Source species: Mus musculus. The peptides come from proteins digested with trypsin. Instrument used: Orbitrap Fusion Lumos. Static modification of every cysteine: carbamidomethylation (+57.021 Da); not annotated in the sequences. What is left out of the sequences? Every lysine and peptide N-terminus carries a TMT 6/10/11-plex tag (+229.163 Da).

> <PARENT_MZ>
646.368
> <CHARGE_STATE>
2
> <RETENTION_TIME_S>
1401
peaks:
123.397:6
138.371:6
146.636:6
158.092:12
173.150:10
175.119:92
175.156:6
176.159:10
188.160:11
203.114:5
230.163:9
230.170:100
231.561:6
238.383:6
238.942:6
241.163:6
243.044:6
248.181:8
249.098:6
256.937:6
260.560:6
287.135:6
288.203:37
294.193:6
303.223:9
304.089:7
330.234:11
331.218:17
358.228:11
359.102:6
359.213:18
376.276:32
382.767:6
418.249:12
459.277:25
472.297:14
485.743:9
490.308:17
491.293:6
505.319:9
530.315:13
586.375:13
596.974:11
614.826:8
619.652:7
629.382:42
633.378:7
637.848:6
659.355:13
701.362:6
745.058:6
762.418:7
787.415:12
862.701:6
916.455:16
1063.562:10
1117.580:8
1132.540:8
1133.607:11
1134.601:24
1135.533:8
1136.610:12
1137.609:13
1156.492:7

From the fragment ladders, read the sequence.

For the precursor at m/z 646.368 in charge state 2+, the neutral mass is 1290.721 Da.

The y ions, taken from the C-terminus, build up from water plus a proton (19.018):
y1 376.276: +357.258 = K(+229.16)
y2 505.319: +129.043 = E
y3 633.378: +128.059 = Q
y4 762.418: +129.040 = E
MH+ exceeds the last y ion by 529.31, corresponding to a stretch of undetermined residues

b ladder (N-terminus first), start = proton (1.007):
b1 331.218: +330.211 = T with the terminal +229.16
b2 459.277: +128.059 = Q
b3 530.315: +71.038 = A
b4 659.355: +129.040 = E
b5 787.415: +128.060 = Q
b6 916.455: +129.040 = E
Taking water and the last b ion from MH+ leaves 357.26 = K(+229.16)

The matched peptide is TQAEQEK, calculated mass 1290.719 Da.

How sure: 99%
Peak annotations: 230.170 -> whole tag | 303.223 -> a1 | 331.218 -> b1 | 376.276 -> y1 | 459.277 -> b2 | 505.319 -> y2 | 530.315 -> b3 | 633.378 -> y3 | 637.848 -> parent-NH3++ | 659.355 -> b4 | 762.418 -> y4 | 787.415 -> b5 | 916.455 -> b6